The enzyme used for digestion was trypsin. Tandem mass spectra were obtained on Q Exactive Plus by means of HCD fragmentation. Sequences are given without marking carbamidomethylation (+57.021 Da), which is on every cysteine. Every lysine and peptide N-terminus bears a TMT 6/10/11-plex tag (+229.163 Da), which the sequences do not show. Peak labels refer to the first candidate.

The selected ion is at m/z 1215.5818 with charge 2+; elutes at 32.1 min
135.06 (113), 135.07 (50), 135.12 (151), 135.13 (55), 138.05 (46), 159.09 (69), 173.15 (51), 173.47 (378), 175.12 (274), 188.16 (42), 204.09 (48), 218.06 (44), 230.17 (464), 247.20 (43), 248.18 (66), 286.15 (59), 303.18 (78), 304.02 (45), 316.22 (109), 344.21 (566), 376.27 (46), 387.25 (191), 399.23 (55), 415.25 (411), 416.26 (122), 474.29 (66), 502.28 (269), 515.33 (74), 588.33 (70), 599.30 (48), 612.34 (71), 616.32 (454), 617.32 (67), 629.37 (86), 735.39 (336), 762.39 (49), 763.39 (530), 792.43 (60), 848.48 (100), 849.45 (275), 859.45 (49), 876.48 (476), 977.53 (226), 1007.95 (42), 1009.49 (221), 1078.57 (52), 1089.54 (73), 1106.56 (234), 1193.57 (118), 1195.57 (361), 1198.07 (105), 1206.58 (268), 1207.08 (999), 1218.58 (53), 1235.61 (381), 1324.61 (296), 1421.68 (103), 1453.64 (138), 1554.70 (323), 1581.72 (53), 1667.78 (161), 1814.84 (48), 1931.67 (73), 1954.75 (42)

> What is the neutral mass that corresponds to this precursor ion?
With 1.00728 as the proton mass, (m/z − 1.00728) × 2 = 2429.149 Da.

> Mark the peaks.
mz,ion
1207.08,prec-NH3^2
344.21,b1
763.39,b5
876.48,b6
230.17,cleaved tag
616.32,b4
415.25,b2
1235.61,b9
1195.57,y9
735.39,a5
1554.70,y12
1324.61,y10
849.45,y7
175.12,y1
502.28,b3
1206.58,prec-H2O^2
1106.56,b8
977.53,b7
1009.49,y8
387.25,a2
1667.78,y13
1453.64,y11
416.26,y3
316.22,a1
1421.68,b10
848.48,a6
629.37,y5
303.18,y2
515.33,y4
1089.54,b8-NH3
612.34,y5-NH3
588.33,a4
159.09,Imm-W
474.29,a3
792.43,y6
286.15,y2-NH3
399.23,y3-NH3
1581.72,b11
1218.58,b9-NH3
1078.57,a8
859.45,b6-NH3
1814.84,y14
599.30,b4-NH3
218.06,int CG

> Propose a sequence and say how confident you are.
NASNFLTEEWCGYNVLQR [0.99]

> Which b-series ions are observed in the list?
b1, b2, b3, b4, b5, b6, b7, b8, b9, b10 and b11.

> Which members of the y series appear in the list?
y1, y2, y3, y4, y5, y6, y7, y8, y9, y10, y11, y12, y13 and y14.